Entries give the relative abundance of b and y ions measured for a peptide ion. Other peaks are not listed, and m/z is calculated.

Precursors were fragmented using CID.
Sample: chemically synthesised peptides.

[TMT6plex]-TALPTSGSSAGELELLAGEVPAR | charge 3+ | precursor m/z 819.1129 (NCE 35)
246.156 2% (y2)
286.164 5% (y5++)
314.674 4% (y6++)
331.218 2% (b1)
343.209 75% (y3)
350.193 2% (y7++)
402.255 7% (b2)
442.277 39% (y4)
463.277 7% (y9++)
515.339 51% (b3)
527.798 4% (y10++)
571.320 16% (y5)
584.340 4% (y11++)
628.341 75% (y6)
677.372 14% (y13++)
699.378 54% (y7)
712.891 5% (y14++)
713.440 21% (b5)
756.407 23% (y15++)
799.923 47% (y16++)
800.472 100% (b6)
812.462 4% (y8)
828.434 4% (y17++)
857.493 4% (b7)
871.950 12% (y18++)
922.473 23% (y19++)
925.547 5% (y9)
944.525 7% (b8)
971.000 11% (y20++)
1027.542 5% (y21++)
1031.557 4% (b9)
1054.589 7% (y10)
1102.594 7% (b10)
1288.658 5% (b12)
1296.716 5% (y12)
1353.737 12% (y13)
1401.742 5% (b13)
1530.785 5% (b14)
1598.838 4% (y16)
1756.953 4% (b16)

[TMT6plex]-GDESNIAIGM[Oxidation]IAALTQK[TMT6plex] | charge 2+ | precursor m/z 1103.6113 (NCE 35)
376.276 12% (y1)
402.219 25% (b2)
504.334 12% (y2)
531.261 12% (b3)
605.382 25% (y3)
718.466 25% (y4)
732.336 38% (b5)
789.503 38% (y5)
845.420 50% (b6)
860.540 38% (y6)
916.457 75% (b7)
973.624 12% (y7)
1029.541 100% (b8)
1086.563 12% (b9)
1177.681 50% (y9)
1290.765 25% (y10)
1361.802 25% (y11)
1601.841 12% (b14)

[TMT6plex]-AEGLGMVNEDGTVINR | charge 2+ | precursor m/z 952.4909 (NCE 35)
289.162 1% (y2)
301.207 6% (b1)
402.246 9% (y3)
430.250 15% (b2)
487.271 12% (b3)
501.314 2% (y4)
600.355 16% (b4)
602.362 2% (y5)
624.306 1% (y11++)
652.817 2% (y12++)
657.377 14% (b5)
659.383 100% (y6)
774.410 10% (y7)
788.417 15% (b6)
887.486 19% (b7)
903.453 3% (y8)
1001.529 4% (b8)
1017.496 7% (y9)
1116.564 8% (y10)
1130.571 4% (b9)
1245.598 35% (b10)
1247.605 47% (y11)
1304.626 9% (y12)
1403.667 1% (b12)
1417.710 1% (y13)
1474.732 4% (y14)
1729.863 2% (b15)

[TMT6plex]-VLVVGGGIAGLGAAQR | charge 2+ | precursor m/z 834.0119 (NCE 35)
329.239 37% (b1)
374.215 2% (y3)
442.323 61% (b2)
445.252 2% (y4)
485.775 6% (y11++)
502.273 9% (y5)
514.286 1% (y12++)
541.391 78% (b3)
613.354 1% (y14++)
615.357 3% (y6)
640.460 50% (b4)
672.379 16% (y7)
697.481 17% (b5)
743.416 22% (y8)
754.502 10% (b6)
811.524 14% (b7)
856.500 5% (y9)
913.521 11% (y10)
924.608 17% (b8)
970.543 23% (y11)
995.645 15% (b9)
1027.564 100% (y12)
1052.667 9% (b10)
1126.633 90% (y13)
1165.751 10% (b11)
1222.772 4% (b12)
1225.701 42% (y14)
1293.809 5% (b13)
1338.785 49% (y15)
1364.846 4% (b14)
1492.905 6% (b15)

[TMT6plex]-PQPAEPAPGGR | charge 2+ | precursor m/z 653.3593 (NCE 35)
229.130 2% (y5++)
386.215 9% (y4)
455.282 34% (b2)
554.305 100% (y6)
623.371 8% (b4)
683.347 2% (y7)
752.414 82% (b5)
754.384 2% (y8)
849.467 1% (b6)
851.437 38% (y9)
920.504 26% (b7)
979.496 3% (y10)
1131.600 5% (b10)

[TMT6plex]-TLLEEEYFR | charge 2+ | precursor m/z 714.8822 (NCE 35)
322.187 12% (y2)
331.218 10% (b1)
372.172 2% (y5++)
436.693 1% (y6++)
444.302 14% (b2)
485.251 35% (y3)
493.235 5% (y7++)
549.777 4% (y8++)
557.386 22% (b3)
614.293 36% (y4)
686.429 100% (b4)
743.336 25% (y5)
815.471 32% (b5)
872.378 17% (y6)
944.514 50% (b6)
985.463 19% (y7)
1098.547 25% (y8)
1107.577 22% (b7)
1254.646 19% (b8)

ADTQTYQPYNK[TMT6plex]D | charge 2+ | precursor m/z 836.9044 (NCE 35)
416.178 1% (b4)
491.303 5% (y2)
517.225 5% (b5)
578.795 2% (y7++)
605.346 6% (y3)
680.289 18% (b6)
693.349 2% (y9++)
743.872 5% (y10++)
768.409 3% (y4)
770.386 42% (b11++)
801.386 4% (y11++)
808.347 34% (b7)
865.462 100% (y5)
993.520 30% (y6)
1068.463 3% (b9)
1156.584 11% (y7)
1182.506 1% (b10)
1257.631 7% (y8)